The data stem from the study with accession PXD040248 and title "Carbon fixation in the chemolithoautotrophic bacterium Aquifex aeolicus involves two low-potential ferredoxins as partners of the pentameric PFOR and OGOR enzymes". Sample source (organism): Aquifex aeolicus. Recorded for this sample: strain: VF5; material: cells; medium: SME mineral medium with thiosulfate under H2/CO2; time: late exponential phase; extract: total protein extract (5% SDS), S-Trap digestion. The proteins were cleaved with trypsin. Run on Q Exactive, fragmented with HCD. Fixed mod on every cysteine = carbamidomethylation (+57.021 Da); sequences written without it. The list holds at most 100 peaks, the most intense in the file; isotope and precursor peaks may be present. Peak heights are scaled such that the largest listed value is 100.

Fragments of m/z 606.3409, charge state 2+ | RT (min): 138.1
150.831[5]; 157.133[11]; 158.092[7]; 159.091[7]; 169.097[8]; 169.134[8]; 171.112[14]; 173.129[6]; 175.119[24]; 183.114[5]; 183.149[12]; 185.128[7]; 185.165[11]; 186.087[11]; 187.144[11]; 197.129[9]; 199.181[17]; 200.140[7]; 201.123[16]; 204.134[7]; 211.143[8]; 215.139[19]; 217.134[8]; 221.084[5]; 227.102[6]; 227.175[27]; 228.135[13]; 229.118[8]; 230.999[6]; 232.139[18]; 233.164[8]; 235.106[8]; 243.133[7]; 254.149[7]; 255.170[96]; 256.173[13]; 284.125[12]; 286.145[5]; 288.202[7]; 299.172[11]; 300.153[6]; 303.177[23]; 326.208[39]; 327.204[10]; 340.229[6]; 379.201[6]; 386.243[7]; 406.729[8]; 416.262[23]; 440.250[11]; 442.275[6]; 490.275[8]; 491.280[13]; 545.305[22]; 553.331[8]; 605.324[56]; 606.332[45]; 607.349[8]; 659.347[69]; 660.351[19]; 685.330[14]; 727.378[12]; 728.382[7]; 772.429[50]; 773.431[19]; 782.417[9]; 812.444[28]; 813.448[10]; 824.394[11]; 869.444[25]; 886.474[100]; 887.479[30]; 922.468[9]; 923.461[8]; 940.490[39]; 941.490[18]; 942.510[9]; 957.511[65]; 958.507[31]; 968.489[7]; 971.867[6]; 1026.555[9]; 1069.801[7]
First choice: [+27.9949]-LIANLNEIAGR, 85%
Formula: C52H90N16O17; Calculated mass: 1210.6670 Da; Error: +0.2 ppm; Intensity explained: 61%; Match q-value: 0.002; Protein: Argininosuccinate synthase (argG, O67213); Residues: 241-251; Protein's organism: Aquifex aeolicus
Fragment assignments:
157.133	IA-CO internal
158.092	y1-NH3
175.119	y1
185.128	IA internal
186.087	AN internal
200.140	NL-CO internal
215.139	EI-CO internal
227.175	a2
228.135	NL internal
232.139	y2
243.133	EI internal
255.170	b2
256.173	b2 13C
299.172	IAN internal
303.177	y3
326.208	b3
416.262	y4
440.250	b4
545.305	y5
553.331	b5
659.347	y6
660.351	y6 13C
772.429	y7
773.431	y7 13C
869.444	y8-NH3
886.474	y8
887.479	y8 13C
940.490	y9-NH3
941.490	y9-NH3 13C
957.511	y9
958.507	y9 13C